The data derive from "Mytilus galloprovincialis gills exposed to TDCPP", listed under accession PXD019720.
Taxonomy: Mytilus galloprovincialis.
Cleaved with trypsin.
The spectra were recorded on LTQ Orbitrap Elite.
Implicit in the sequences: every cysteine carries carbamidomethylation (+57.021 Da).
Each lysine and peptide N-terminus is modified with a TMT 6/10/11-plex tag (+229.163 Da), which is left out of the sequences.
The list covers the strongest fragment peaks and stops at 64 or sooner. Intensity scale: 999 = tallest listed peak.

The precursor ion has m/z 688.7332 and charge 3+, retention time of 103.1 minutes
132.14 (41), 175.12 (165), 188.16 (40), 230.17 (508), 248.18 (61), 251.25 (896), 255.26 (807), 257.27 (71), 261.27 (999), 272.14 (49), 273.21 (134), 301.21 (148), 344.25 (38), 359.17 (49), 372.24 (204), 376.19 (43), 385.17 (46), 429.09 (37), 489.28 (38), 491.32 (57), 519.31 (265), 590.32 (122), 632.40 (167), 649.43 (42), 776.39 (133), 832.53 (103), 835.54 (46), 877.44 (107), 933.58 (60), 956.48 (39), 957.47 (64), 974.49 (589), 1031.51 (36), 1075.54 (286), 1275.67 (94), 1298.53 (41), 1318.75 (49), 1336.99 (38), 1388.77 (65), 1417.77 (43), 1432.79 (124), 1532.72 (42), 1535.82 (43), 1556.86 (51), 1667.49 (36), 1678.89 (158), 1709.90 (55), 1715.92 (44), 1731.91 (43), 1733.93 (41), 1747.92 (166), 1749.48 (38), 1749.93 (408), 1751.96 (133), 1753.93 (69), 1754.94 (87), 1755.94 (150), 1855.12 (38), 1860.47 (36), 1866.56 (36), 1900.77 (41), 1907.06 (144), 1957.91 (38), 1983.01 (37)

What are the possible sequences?
AAFIKTPTGETLSNR, almost certain, 99%

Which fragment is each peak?
175.12 (y1), 230.17 (tag ion), 272.14 (y2-NH3), 273.21 (a1), 301.21 (b1), 344.25 (a2), 359.17 (y3-NH3), 372.24 (b2), 376.19 (y3), 385.17 (int PTGE), 489.28 (y4), 491.32 (a3), 519.31 (b3), 590.32 (y5), 632.40 (b4), 776.39 (y7), 877.44 (y8), 956.48 (y9-H2O), 957.47 (y9-NH3), 974.49 (y9), 1075.54 (y10), 1432.79 (y11)

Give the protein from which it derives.
Radial spoke head protein 9 homolog (MGAL_10B012726, A0A8B6GLW0), residues 199 to 213.

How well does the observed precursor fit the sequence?
The calculated m/z equals 688.7333; accordingly, the error equals -0.2 ppm.

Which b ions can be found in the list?
b1, b2, b3 and b4.

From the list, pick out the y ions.
y1, y3, y4, y5, y7, y8, y9, y10 and y11.